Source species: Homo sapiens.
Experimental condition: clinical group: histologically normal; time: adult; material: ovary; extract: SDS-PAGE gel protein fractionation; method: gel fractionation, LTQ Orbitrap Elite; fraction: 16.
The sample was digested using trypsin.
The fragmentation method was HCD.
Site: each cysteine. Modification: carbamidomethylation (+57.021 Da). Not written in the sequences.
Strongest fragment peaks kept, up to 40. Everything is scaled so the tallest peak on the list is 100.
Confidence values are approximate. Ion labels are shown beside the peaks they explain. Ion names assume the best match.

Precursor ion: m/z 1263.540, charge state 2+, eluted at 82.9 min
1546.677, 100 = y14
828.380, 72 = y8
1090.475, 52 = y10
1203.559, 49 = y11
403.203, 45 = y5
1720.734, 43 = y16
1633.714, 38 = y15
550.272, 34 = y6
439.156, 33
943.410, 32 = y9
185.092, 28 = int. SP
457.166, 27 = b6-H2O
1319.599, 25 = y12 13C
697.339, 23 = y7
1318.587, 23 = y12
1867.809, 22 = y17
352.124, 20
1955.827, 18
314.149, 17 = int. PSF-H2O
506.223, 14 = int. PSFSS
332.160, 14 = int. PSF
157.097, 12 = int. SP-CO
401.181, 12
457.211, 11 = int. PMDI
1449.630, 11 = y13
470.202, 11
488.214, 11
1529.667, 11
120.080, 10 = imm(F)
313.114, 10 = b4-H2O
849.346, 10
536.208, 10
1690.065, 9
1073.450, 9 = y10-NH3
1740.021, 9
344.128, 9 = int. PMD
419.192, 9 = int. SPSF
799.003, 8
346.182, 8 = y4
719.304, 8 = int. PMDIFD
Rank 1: EGGSGSPSFSSPMDIFDMFFGGGGR (almost certain, 99%)
Elemental formula: C110H156N28O37S2 | Calculated mass: 2525.0628 Da | Precursor neutral mass: 2525.065 Da | Order taken from the database: E1-S8, G22-R25